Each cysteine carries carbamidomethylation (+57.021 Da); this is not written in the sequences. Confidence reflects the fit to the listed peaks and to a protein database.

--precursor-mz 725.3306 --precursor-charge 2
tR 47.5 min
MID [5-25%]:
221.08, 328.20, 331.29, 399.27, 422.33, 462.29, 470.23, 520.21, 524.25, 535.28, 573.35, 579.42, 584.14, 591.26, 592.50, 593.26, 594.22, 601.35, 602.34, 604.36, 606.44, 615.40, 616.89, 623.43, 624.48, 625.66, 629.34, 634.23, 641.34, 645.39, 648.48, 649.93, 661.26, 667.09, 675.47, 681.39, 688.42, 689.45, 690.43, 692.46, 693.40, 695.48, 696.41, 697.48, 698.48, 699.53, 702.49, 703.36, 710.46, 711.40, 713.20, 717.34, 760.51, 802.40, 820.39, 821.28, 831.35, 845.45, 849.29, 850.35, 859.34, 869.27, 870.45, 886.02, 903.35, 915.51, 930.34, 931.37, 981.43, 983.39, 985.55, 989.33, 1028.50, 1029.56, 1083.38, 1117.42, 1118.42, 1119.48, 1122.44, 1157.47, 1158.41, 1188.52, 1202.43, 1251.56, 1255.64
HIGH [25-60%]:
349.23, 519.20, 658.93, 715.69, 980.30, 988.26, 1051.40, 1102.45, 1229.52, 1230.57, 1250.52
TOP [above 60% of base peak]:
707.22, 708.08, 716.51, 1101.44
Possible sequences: {"AQQAAMEEELKSD": "almost certain, 99%"}
Modified residues: none | Chemical formula: C58H96N16O25S | Calculated monoisotopic mass: 1448.6453 Da | Cleavages seen: 10 of 12 | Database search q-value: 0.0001 | From protein: Uncharacterized protein (CGI_10000031, K1P8X5) | Location: 82-94 | Protein's organism: Magallana gigas | Measured neutral mass: 1448.647 Da | Order not fixed by the main ion series: A1-Q2
Matched peaks: 221.08 = y2; 328.20 = b3; 349.23 = y3; 399.27 = b4; 462.29 = y4; 470.23 = b5; 591.26 = y5; 601.35 = b6; 602.34 = b6+i; 658.93 = b12^2; 713.20 = b7-NH3; 716.51 = precursor-H2O^2; 849.29 = y7; 850.35 = y7+i; 859.34 = b8; 980.30 = y8; 981.43 = y8+i; 988.26 = b9; 989.33 = b9+i; 1051.40 = y9; 1083.38 = b10-H2O; 1101.44 = b10; 1102.45 = b10+i; 1122.44 = y10; 1229.52 = b11; 1230.57 = b11+i; 1250.52 = y11; 1251.56 = y11+i

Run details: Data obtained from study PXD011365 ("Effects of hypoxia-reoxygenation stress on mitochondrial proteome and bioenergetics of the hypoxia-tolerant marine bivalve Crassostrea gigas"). Species of origin: Magallana gigas. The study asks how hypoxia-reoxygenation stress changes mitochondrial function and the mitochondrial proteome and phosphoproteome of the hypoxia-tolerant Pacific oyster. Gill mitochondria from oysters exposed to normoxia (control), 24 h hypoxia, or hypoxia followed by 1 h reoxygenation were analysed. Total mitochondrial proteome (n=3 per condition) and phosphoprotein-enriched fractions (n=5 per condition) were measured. Sample conditions: material: gill mitochondria; extract: phosphoprotein-enriched mitochondrial proteins. Proteolysis was carried out with trypsin. Spectra were acquired by CID fragmentation. The fragment scans are low resolution (about ±0.5 m/z).